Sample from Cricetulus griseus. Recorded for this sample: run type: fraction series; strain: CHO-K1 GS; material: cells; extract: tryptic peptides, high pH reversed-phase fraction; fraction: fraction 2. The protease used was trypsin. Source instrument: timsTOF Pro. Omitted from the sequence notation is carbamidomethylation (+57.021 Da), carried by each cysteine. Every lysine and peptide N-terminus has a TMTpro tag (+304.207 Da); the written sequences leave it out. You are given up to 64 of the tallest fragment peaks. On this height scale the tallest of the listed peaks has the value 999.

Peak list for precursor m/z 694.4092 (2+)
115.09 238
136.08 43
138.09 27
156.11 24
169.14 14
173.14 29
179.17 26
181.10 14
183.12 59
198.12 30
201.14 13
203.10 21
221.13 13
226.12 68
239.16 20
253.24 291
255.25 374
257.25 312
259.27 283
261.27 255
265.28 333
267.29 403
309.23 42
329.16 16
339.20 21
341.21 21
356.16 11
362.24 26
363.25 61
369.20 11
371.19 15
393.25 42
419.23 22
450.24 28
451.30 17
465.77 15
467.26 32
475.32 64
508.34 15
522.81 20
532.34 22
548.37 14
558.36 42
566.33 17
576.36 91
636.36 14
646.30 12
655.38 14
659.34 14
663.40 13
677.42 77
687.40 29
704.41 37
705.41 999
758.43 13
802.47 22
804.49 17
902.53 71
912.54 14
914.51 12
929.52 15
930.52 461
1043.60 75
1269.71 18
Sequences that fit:
  GLTEPQIQVV: very strong, 99%
Mods: only the fixed ones
Molecular formula: C56[13C]7H107N13[15N]2O19
Precursor mass error: -0.3 ppm
Explained intensity: 37%
Bonds covered: 7 of 9
Cleavage: one end was not made by the enzyme
Residues the ladder does not order: Q8-V10
Peak labels: 362.24 is b1; 475.32 is b2; 576.36 is b3; 705.41 is b4; 802.47 is b5; 930.52 is b6; 1043.60 is b7; 558.36 is b3-H2O; 687.40 is b4-H2O; 548.37 is a3; 677.42 is a4; 902.53 is a6; 339.20 is int. PQI; 467.26 is int. PQIQ